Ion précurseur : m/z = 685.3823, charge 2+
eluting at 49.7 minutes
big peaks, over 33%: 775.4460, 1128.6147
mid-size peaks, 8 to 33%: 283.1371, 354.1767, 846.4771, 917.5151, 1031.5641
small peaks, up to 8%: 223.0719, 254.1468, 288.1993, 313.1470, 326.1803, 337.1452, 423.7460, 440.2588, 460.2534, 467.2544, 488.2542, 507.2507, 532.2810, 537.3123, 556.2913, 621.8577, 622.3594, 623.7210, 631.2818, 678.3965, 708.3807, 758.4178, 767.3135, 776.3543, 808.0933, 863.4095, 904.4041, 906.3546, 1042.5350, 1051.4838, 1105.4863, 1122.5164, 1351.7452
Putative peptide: QIPNAAPQYVLR - 99%
Modifications: none | Calculated monoisotopic mass: 1368.7514 Da | Precursor error: -1.0 ppm | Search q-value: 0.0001
Assigned peaks: 288.1993: y2, 354.1767: PNAA internal, 423.7460: y7++, 507.2507: b5-NH3, 556.2913: y10-NH3++, 678.3965: y5, 758.4178: y6-NH3, 775.4460: y6, 846.4771: y7, 917.5151: y8, 1031.5641: y9, 1128.6147: y10

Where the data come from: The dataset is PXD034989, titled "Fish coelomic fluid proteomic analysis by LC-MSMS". The proteins underwent trypsin digestion. Which instrument? timsTOF Pro.